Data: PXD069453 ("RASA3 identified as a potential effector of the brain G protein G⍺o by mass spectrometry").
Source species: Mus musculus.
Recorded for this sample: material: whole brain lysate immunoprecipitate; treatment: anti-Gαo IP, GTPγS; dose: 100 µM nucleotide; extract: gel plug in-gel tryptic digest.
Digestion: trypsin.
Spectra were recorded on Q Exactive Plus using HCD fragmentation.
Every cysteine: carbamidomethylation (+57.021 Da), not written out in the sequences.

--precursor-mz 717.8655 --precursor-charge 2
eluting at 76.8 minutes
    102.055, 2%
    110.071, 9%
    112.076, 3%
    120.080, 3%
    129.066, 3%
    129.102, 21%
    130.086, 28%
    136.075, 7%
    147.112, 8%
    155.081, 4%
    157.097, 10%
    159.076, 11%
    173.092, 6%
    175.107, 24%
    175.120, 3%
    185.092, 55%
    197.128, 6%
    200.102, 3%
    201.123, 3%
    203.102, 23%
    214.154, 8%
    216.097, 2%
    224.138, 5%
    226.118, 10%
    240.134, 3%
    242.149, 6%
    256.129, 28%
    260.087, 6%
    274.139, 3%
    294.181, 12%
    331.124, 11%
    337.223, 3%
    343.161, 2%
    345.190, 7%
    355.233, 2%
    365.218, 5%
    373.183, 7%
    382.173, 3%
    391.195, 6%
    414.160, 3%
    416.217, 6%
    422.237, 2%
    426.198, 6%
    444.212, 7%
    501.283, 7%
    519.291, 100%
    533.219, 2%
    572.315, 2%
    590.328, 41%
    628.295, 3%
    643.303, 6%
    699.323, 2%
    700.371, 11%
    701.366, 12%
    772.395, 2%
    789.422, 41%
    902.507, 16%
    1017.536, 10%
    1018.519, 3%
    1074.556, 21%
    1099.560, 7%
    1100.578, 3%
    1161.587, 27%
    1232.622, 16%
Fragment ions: immonium F (120.080); internal GA (129.066); y1-H2O (129.102); y1-NH3 (130.086); y1 (147.112); internal PG (155.081); internal AS (159.076); internal TA (173.092); a2 (175.107); b2-H2O (185.092); internal AQ (200.102); b2 (203.102); internal ASG (216.097); internal APG (226.118); b3-H2O (256.129); internal SGD (260.087); b3 (274.139); y2 (294.181); internal ASGD (331.124); b4-H2O (343.161); y3 (365.218); y4 (422.237); y5 (519.291); b6 (533.219); y6 (590.328); b7-H2O (628.295); b8-H2O (699.323); y7-NH3 (701.366); y8-NH3 (772.395); y8 (789.422); y9 (902.507); y10 (1017.536); y11 (1074.556); y12 (1161.587); y13 (1232.622)
Proposed peptide: TTASGDLAQAPGAFK
Est. probability: 0.99
Elemental formula: C62H99N17O22 | Mass error: +1.0 ppm | Intensity explained: 79% | Backbone bonds with an ion: 12 of 14 | Measured neutral mass: 1433.716 Da | Stretches of unproven order: A8-Q9